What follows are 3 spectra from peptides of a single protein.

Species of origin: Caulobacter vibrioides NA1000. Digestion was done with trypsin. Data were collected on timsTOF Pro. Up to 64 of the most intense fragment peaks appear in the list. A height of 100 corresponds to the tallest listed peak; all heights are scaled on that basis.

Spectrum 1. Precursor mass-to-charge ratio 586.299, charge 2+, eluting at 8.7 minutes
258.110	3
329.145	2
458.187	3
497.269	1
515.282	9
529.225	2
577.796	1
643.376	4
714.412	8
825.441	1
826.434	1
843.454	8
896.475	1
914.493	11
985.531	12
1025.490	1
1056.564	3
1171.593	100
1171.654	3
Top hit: DAAAEAKPAAEK (0.99)
Annotation:
258.110	3	b3
329.145	2	b4
458.187	3	b5
497.269	1	y5-H2O
515.282	9	y5
529.225	2	b6
577.796	1	unassigned
643.376	4	y6
714.412	8	y7
825.441	1	y8-H2O
826.434	1	y8-NH3
843.454	8	y8
896.475	1	y9-H2O
914.493	11	y9
985.531	12	y10
1025.490	1	b11
1056.564	3	y11
1171.593	100	precursor
1171.654	3	unassigned

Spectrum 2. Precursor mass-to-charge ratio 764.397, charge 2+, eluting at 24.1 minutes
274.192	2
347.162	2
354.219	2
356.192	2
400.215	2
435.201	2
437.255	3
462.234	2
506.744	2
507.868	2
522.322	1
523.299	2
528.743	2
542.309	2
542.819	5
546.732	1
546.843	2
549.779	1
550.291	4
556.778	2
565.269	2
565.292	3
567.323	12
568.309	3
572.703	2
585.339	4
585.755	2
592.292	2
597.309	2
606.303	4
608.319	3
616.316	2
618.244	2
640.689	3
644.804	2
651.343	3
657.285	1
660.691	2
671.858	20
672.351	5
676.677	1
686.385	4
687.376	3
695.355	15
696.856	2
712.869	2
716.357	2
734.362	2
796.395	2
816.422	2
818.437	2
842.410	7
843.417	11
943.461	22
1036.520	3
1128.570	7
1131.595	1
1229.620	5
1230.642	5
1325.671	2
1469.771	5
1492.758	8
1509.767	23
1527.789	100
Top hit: ANLTK[Carbamidomethyl]TFSNGYVR (0.90)
Annotation:
274.192	2	y2
347.162	2	unassigned
354.219	2	unassigned
356.192	2	unassigned
400.215	2	b4
435.201	2	unassigned
437.255	3	y3
462.234	2	unassigned
506.744	2	unassigned
507.868	2	unassigned
522.322	1	unassigned
523.299	2	unassigned
528.743	2	unassigned
542.309	2	unassigned
542.819	5	unassigned
546.732	1	unassigned
546.843	2	unassigned
549.779	1	unassigned
550.291	4	unassigned
556.778	2	unassigned
565.269	2	unassigned
565.292	3	unassigned
567.323	12	b5-H2O
568.309	3	b5-NH3
572.703	2	unassigned
585.339	4	b5
585.755	2	unassigned
592.292	2	unassigned
597.309	2	unassigned
606.303	4	y10-H2O^2
608.319	3	y5
616.316	2	unassigned
618.244	2	unassigned
640.689	3	unassigned
644.804	2	unassigned
651.343	3	unassigned
657.285	1	unassigned
660.691	2	unassigned
671.858	20	y11^2
672.351	5	unassigned
676.677	1	unassigned
686.385	4	b6
687.376	3	unassigned
695.355	15	y6
696.856	2	unassigned
712.869	2	unassigned
716.357	2	unassigned
734.362	2	unassigned
796.395	2	unassigned
816.422	2	b7-NH3
818.437	2	unassigned
842.410	7	y7
843.417	11	unassigned
943.461	22	y8
1036.520	3	unassigned
1128.570	7	y9
1131.595	1	unassigned
1229.620	5	y10
1230.642	5	unassigned
1325.671	2	y11-NH3
1469.771	5	unassigned
1492.758	8	unassigned
1509.767	23	unassigned
1527.789	100	precursor

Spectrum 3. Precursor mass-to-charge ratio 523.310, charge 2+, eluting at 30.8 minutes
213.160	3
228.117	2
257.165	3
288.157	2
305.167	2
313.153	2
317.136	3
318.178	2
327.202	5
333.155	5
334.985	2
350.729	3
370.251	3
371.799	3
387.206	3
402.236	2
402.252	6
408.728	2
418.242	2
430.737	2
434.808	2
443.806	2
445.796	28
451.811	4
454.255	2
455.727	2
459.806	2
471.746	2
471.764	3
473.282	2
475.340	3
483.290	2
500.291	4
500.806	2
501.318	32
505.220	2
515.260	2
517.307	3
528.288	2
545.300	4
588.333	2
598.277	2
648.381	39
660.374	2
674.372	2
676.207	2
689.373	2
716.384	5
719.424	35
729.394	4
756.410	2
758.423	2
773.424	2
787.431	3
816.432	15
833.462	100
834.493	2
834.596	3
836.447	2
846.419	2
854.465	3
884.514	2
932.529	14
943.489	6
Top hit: LVNAFVQVR (0.99)
Annotation:
213.160	3	b2
228.117	2	unassigned
257.165	3	y2-NH3
288.157	2	unassigned
305.167	2	unassigned
313.153	2	unassigned
317.136	3	unassigned
318.178	2	unassigned
327.202	5	b3
333.155	5	internal NAF
334.985	2	unassigned
350.729	3	unassigned
370.251	3	unassigned
371.799	3	unassigned
387.206	3	unassigned
402.236	2	unassigned
402.252	6	y3
408.728	2	y7-NH3^2
418.242	2	unassigned
430.737	2	unassigned
434.808	2	unassigned
443.806	2	unassigned
445.796	28	unassigned
451.811	4	unassigned
454.255	2	unassigned
455.727	2	unassigned
459.806	2	unassigned
471.746	2	unassigned
471.764	3	unassigned
473.282	2	unassigned
475.340	3	unassigned
483.290	2	unassigned
500.291	4	unassigned
500.806	2	unassigned
501.318	32	y4
505.220	2	unassigned
515.260	2	unassigned
517.307	3	unassigned
528.288	2	b5-NH3
545.300	4	b5
588.333	2	unassigned
598.277	2	unassigned
648.381	39	y5
660.374	2	unassigned
674.372	2	unassigned
676.207	2	unassigned
689.373	2	unassigned
716.384	5	unassigned
719.424	35	y6
729.394	4	unassigned
756.410	2	unassigned
758.423	2	unassigned
773.424	2	unassigned
787.431	3	unassigned
816.432	15	y7-NH3
833.462	100	y7
834.493	2	unassigned
834.596	3	unassigned
836.447	2	unassigned
846.419	2	unassigned
854.465	3	b8-NH3
884.514	2	unassigned
932.529	14	y8
943.489	6	unassigned

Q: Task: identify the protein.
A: TonB-dependent receptor (CCNA_03249, A0A0H3CBW4).

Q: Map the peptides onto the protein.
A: DAAAEAKPAAEK (27-38), ANLTKTFSNGYVR (245-257), LVNAFVQVR (780-788).

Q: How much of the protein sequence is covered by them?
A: 34 out of 840 residues (4%).